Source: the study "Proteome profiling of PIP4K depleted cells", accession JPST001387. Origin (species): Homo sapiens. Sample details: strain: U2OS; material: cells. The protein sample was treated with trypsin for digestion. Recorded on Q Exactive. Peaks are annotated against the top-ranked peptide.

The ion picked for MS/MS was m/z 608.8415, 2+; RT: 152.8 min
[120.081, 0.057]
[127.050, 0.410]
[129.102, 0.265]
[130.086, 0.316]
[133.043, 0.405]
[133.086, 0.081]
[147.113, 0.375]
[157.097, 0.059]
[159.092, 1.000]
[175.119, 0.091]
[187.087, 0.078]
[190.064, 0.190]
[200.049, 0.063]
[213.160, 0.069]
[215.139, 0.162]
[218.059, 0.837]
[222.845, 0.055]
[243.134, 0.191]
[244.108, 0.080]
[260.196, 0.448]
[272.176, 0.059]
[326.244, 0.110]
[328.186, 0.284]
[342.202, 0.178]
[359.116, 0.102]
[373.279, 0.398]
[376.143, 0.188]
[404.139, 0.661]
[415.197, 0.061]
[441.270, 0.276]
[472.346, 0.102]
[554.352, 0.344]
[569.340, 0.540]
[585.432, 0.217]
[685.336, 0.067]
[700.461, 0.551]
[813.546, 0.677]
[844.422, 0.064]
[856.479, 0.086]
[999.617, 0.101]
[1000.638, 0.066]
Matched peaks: Imm-W (159.092), b2 (218.059), y7 (813.546), b3 (404.139), y6 (700.461), y2 (260.196), a1 (133.043), y3 (373.279), y1 (147.113), y1-NH3 (130.086), int(DLV) (328.186), int(LDLV) (441.270), y1-H2O (129.102), y5 (585.432), a2 (190.064), a3 (376.143), int(LDL) (342.202), int(LVL) (326.244), y4 (472.346), y8 (999.617), int(GW) (244.108), int(LV) (213.160), b2-H2O (200.049), int(WLD) (415.197)
Hits:
1) C[+57.0215]GWLDLVLLK (confidence 99%)
Molecular formula: C57H93N13O14S
Theoretical neutral mass: 1215.6686 Da
Intensity explained: 76%
Bonds covered: 8 of 9
Taxon: Homo sapiens
Measured neutral mass: 1215.668 Da
Order not fixed by the main ion series: C1-G2